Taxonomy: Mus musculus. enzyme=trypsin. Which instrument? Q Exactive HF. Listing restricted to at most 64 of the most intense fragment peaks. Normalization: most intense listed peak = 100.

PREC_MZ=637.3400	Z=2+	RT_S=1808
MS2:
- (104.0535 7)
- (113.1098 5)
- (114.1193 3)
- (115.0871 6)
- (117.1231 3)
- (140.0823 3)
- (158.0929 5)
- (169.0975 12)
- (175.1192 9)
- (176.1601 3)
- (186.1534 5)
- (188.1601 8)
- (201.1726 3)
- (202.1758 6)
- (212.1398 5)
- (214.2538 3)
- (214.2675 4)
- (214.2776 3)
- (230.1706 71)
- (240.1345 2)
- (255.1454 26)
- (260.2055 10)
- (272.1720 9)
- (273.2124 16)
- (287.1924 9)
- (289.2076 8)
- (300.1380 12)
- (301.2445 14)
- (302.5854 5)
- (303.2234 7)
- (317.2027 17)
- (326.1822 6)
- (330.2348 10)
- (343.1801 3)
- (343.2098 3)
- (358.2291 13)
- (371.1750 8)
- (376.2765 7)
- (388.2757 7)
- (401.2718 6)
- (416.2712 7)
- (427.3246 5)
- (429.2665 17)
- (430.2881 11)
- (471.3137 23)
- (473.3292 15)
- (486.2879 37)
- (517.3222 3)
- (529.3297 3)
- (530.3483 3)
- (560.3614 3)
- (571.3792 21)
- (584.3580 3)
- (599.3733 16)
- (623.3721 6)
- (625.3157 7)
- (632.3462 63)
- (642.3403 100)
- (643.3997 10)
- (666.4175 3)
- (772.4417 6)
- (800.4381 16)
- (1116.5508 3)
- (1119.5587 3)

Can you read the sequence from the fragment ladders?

At charge 2+, a precursor m/z of 637.3400 gives a neutral mass of 1272.665 Da.

Start at 19.018 (water plus a proton) and follow the y series from the C-terminus:
y1 175.1192: +156.1014 = R
y2 272.1720: +97.0528 = P
y3 343.2098: +71.0378 = A
y? 642.3403: +299.1305 = an unread stretch
Gap from the last y ion to MH+: 631.33 = an unread stretch

b-ion ladder, read starting at the N-terminus, from a single proton (1.007):
b1 317.2027: +316.1954 = S with the terminal +229.16
b2 416.2712: +99.0685 = V
b3 517.3222: +101.0510 = T
b4 632.3462: +115.0240 = D
b6 800.4381: +168.0919 = a gap that could be A + P

Between the cleavages of b 800.4381 and y 343.2098, by the precursor mass: 131.03 = M

Sequence with mass gaps: (tmt)-SVTD[gap 168.0919]MAPR.

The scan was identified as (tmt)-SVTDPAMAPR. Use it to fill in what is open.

168.0919 = PA (calculated 168.090)
The peptide's calculated mass is 1272.670 Da.

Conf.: good
Identified fragments: 104.0535 = imm. M, 158.0929 = y1-NH3, 175.1192 = y1, 230.1706 = cleaved tag, 255.1454 = y2-NH3, 272.1720 = y2, 289.2076 = a1, 300.1380 = internal PAM, 317.2027 = b1, 326.1822 = y3-NH3, 343.2098 = y3, 371.1750 = internal PAMA, 388.2757 = a2, 416.2712 = b2, 517.3222 = b3, 625.3157 = y6-NH3, 632.3462 = b4, 642.3403 = y6, 772.4417 = a6, 800.4381 = b6